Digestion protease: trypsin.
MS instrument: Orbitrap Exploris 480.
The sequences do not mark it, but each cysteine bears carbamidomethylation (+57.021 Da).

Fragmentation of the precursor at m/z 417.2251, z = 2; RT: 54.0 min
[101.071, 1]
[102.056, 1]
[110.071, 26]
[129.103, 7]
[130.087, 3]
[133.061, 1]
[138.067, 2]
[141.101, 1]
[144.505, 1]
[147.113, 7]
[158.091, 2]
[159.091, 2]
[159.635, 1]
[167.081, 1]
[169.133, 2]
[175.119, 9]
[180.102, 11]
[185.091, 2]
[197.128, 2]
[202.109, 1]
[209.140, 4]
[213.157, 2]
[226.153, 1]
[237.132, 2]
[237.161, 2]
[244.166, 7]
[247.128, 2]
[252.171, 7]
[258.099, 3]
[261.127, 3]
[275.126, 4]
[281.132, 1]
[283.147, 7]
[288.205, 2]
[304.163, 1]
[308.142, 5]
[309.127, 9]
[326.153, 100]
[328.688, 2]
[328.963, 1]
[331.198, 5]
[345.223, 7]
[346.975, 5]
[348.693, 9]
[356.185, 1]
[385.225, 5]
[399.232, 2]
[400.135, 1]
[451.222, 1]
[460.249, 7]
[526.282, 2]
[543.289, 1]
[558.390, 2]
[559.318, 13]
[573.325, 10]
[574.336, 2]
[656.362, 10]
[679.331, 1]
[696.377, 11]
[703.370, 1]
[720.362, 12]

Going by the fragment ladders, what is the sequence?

The precursor has m/z 417.2251 and charge 2+, which gives a neutral mass of 832.436 Da.

Series: y; read from: C-terminus; start: water plus a proton (19.018):
y1 147.113: +128.095 = K
y2 244.166: +97.053 = P
y3 331.198: +87.032 = S
y5 573.325: +242.127 = maybe E + L/I, or K + N; order not shown
y6 720.362: +147.037 = M(+15.99)
Last y ion to MH+: 113.08 = L/I

Result: LM[Oxidation]<242.127>SPK, incomplete where a mass is shown. Any L could be I.

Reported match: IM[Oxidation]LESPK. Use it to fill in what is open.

242.127 = LE (calculated 242.127)
Peptide mass: 832.436 Da (calculated).

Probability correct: 99%
Identified fragments: 720.362 (y6) | 573.325 (y5) | 656.362 (y6-CH4SO) | 129.103 (y1-H2O) | 244.166 (y2) | 147.113 (y1) | 385.225 (p-CH4SO^2) | 331.198 (y3) | 261.127 (b2) | 130.087 (y1-NH3) | 197.128 (b2-CH4SO) | 102.056 (E immonium) | 226.153 (y2-H2O)